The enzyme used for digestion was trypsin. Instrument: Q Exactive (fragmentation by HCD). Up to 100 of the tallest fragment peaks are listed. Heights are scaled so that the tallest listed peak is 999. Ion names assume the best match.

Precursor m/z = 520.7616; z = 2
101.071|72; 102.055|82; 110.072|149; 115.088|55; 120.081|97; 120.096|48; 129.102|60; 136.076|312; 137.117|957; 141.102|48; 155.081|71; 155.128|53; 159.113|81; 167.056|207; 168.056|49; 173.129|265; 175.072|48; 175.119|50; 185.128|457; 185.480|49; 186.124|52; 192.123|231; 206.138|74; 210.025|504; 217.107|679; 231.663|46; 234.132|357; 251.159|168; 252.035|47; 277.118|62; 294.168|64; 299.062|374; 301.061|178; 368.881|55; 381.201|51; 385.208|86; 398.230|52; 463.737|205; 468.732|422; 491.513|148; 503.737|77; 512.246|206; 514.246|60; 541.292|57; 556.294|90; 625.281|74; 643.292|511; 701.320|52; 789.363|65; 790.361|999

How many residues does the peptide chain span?
Peptide length = 8 residues.

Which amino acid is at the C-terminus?
Residue: arginine (R).

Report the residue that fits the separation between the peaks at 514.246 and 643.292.
The gap comes to 129.046. The residue that fits is glutamate (E), residue mass 129.043.

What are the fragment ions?
y1 +R[+10.0083] (185.128) | y3 +AE (385.208) | y4 +E (514.246) | y5 +E (643.292) | y6 +F (790.361) | y7 2+ +K[+8.0142] (463.737) | b2 +NK[+8.0142] (251.159) | b3 +F (398.230) | y5-H2O (625.281) | b2-NH3 (234.132) | b3-NH3 (381.201) | precursor-NH3 2+ (512.246) | imm(E) (102.055) | imm(F) (120.081)

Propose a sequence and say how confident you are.
NK[+8.0142]FEEAER[+10.0083] [confident]

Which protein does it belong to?
Glucosidase 2 subunit beta (PRKCSH, P14314, Homo sapiens), residues 375 to 382.

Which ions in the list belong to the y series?
y1, y3, y4, y5, y6 and y7.

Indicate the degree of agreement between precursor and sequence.
m/z calculated: 520.7599. Resulting error: +3.2 ppm.

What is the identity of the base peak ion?
You are looking at y6 at m/z 790.361, which corresponds to the last 6 residues (FEEAER), charge 1+.